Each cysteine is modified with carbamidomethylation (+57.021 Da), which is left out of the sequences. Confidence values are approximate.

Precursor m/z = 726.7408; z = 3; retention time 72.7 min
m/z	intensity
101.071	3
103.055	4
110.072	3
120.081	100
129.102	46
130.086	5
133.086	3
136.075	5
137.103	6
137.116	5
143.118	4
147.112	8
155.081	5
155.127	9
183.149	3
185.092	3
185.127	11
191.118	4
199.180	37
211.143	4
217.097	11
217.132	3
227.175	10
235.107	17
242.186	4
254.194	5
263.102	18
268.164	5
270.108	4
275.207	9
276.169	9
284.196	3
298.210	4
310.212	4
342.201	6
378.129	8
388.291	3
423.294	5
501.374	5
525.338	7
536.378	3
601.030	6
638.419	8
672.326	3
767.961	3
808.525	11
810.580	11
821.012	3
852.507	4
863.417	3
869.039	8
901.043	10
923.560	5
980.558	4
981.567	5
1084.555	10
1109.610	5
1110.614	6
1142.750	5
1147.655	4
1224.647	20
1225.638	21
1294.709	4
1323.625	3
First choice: FDDPGLMLM[Oxidation]GFKPLVLLKK
Match probability: 55%
Could also be: FDDPGLM[Oxidation]LMGFKPLVLLKK (confidence 40%)
Source protein: X-ray repair cross-complementing protein 6 (XRCC6, P12956)
Location: 340-358
Species: Homo sapiens
Precursor neutral mass: 2177.201 Da
Identified fragments for the first candidate: y1 +K = 147.112, y2 +K = 275.207, y3 +L = 388.291, y4 +L = 501.374, y7 +PLV = 810.580, y16++ = 901.043, y16+++ = 601.030, b2 +FD = 263.102, b3 +D = 378.129, y1-H2O = 129.102, y1-NH3 = 130.086, y16-CH4SO++ = 869.039, a2 = 235.107, internal PGL = 268.164, internal DPG = 270.108, internal PLV = 310.212, internal PLVL = 423.294, internal PLVLL = 536.378, imm F = 120.081

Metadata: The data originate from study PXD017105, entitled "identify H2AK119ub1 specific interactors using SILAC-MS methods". The analysed material came from Homo sapiens. The study seeks nuclear proteins that bind specifically to nucleosomes carrying H2A lysine 119 monoubiquitination. Immobilised unmodified H2A or H2AK119ub1 mononucleosomes were incubated with SILAC light or heavy 293T nuclear extracts, and the pull-downs were combined and analysed in forward and label-swapped reverse experiments, each in duplicate. The proteins had been digested by trypsin. Measured on Q Exactive (HCD).